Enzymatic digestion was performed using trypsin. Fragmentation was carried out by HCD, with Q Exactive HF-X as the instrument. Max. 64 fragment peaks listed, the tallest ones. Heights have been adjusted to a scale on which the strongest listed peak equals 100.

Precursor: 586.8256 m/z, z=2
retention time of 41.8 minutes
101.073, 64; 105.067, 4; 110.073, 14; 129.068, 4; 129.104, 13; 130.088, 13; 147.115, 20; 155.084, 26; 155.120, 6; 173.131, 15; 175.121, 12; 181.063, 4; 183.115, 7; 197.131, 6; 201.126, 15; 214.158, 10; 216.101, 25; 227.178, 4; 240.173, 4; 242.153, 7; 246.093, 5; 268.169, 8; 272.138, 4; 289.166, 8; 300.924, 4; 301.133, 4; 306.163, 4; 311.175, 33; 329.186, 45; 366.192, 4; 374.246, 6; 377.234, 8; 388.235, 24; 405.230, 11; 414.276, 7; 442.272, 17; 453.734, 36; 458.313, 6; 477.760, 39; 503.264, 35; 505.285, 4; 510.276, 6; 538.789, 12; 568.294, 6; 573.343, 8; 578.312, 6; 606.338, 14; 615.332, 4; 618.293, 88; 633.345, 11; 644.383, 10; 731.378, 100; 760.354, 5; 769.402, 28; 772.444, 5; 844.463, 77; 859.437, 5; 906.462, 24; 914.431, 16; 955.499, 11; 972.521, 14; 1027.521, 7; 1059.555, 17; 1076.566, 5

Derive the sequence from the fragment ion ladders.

Charge 2+ and m/z 586.8256 put the neutral mass of the precursor at 1171.637 Da.

y series, C-terminal residue first, counted from water plus a proton (19.018):
y1 175.121: +156.103 = R
y2 289.166: +114.045 = N
y3 388.235: +99.069 = V
y4 503.264: +115.029 = D
y5 618.293: +115.029 = D
y6 731.378: +113.085 = L/I
y7 844.463: +113.085 = L/I
y8 972.521: +128.058 = Q
y9 1059.555: +87.034 = S
The whole peptide (MH+) lies 113.09 above the last y ion, matching L/I

b series, N-terminal end first, starting from the mass of a proton (1.007):
b2 201.126: +200.119 = a gap (could be L/I + S, or T + V, in either order)
b3 329.186: +128.060 = Q
b4 442.272: +113.086 = L/I

The matching peptide is LSQLIDDVNR; 1171.620 Da is its calculated mass. The masses do not tell L from I, so that choice is not read from the ladders.

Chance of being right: 99%
Explained peaks: 101.073 [Imm-Q]; 173.131 [a2]; 175.121 [y1]; 183.115 [b2-H2O]; 201.126 [b2]; 214.158 [internal-QL-CO]; 216.101 [internal-SQ]; 227.178 [internal-LI]; 242.153 [internal-QL]; 272.138 [y2-NH3]; 289.166 [y2]; 301.133 [y5-NH3^2]; 311.175 [b3-H2O]; 329.186 [b3]; 366.192 [y6^2]; 388.235 [y3]; 414.276 [a4]; 442.272 [b4]; 477.760 [y8-H2O^2]; 503.264 [y4]; 578.312 [precursor-NH3^2]; 618.293 [y5]; 731.378 [y6]; 844.463 [y7]; 955.499 [y8-NH3]; 972.521 [y8]; 1059.555 [y9]
Apparently also in the isolation window: FRDLTPEQQADVIAR (3+), giving 458.313 [y4]; 573.343 [y5]; 633.345 [b5]; 644.383 [y6]; 772.444 [y7]; 859.437 [b7]